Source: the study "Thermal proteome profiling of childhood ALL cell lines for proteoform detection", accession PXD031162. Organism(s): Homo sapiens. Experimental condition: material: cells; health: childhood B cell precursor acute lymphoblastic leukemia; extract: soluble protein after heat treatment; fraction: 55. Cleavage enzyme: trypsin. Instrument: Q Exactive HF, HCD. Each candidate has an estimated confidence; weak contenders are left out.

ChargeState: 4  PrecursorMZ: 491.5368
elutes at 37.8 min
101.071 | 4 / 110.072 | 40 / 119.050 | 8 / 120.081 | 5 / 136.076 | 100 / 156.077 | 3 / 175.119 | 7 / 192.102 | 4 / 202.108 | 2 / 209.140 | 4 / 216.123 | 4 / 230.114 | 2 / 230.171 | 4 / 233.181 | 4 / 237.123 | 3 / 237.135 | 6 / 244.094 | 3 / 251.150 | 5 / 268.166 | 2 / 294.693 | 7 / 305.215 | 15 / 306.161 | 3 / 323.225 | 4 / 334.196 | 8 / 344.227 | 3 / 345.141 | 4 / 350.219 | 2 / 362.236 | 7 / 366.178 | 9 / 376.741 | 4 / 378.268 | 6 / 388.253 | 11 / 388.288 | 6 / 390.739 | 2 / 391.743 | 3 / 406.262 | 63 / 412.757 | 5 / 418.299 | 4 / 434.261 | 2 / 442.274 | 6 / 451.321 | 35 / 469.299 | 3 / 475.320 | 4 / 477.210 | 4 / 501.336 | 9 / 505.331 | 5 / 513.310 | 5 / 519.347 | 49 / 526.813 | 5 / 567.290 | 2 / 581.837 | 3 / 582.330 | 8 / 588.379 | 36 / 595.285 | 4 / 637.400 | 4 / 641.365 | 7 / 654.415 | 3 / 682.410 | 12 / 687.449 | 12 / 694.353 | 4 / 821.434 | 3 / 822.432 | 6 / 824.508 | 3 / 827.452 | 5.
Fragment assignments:
mz,ion
451.32,y1
588.38,y2
294.69,y2(2+)
687.45,y3
344.23,y3(2+)
824.51,y4
412.76,y4(2+)
469.30,y5(2+)
526.81,y6(2+)
641.37,y8(2+)
406.26,b1
519.35,b2
682.41,b3
581.84,y7-18(2+)
582.33,y7-17(2+)
501.34,b2-18
378.27,a1
654.42,a3
209.14,internal-HV-28
230.11,internal-TQ
237.14,internal-HV
244.09,internal-QD
251.15,internal-LH
345.14,internal-TQD
350.22,internal-LHV
366.18,internal-DLH
101.07,Imm-Q
110.07,Imm-H
136.08,Imm-Y
305.22,whole tag
Candidates:
#1 [+304.2071]-TIYTQDLHVHK[+304.2071], probability 99%
Modifications: a TMTpro tag on the N-terminus and a TMTpro tag on K11
Mass error: -0.2 ppm
Source protein: Dedicator of cytokinesis protein 11 (DOCK11, Q5JSL3)
Residues: 820-830
Observed mass: 1962.118 Da
Cleavage: one end was not made by the enzyme
Order not shown by the fragments: T4-Q5